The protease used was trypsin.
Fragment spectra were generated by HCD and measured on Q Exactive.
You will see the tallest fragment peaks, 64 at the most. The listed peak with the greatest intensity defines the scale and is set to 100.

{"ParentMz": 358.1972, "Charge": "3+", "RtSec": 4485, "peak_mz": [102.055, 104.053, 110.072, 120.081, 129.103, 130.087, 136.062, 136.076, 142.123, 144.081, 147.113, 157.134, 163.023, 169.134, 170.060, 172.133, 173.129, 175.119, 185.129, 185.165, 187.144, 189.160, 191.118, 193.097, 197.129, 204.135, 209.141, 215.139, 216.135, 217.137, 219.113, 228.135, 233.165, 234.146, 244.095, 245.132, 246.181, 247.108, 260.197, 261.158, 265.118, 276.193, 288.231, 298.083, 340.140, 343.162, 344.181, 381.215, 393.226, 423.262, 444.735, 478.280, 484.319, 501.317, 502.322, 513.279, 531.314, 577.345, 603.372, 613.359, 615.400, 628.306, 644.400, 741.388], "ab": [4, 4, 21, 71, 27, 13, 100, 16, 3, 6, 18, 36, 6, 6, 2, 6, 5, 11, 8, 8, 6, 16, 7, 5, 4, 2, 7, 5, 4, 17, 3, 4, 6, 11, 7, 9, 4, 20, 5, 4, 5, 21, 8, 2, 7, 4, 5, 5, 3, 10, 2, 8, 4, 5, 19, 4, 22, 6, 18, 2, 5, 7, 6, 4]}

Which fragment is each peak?
110.072,Imm-H
120.081,Imm-F
129.103,y1-H2O
130.087,y1-NH3
147.113,y1
157.134,a2
185.129,b2
204.135,y2
444.735,y8^2
513.279,y5
628.306,y6
741.388,y7

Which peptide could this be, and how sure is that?
LAFIDHATGK, 99%